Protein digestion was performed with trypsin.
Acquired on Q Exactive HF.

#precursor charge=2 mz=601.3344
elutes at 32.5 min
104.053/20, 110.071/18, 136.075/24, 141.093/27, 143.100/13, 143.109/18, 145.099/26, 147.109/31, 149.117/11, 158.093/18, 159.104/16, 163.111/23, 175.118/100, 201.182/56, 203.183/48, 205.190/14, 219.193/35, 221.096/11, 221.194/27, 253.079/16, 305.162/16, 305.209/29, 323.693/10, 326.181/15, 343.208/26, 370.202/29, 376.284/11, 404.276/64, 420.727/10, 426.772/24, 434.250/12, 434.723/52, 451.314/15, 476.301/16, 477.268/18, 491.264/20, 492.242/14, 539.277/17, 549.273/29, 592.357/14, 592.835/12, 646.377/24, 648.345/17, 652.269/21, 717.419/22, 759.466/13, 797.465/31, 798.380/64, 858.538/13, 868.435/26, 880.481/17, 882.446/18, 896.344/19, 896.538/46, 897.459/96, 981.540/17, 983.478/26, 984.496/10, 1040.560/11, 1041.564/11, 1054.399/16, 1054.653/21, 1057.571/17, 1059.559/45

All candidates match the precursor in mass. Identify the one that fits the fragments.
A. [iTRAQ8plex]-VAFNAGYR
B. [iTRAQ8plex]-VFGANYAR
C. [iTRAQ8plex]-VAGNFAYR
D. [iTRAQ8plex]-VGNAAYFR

Answer: D

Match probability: 95%
Matched peaks: 136.075 imm Y; 158.093 y1-17; 175.118 y1; 305.162 y2-17; 305.209 tag ion; 376.284 a1; 404.276 b1; 646.377 b4; 717.419 b5; 798.380 y7; 880.481 b6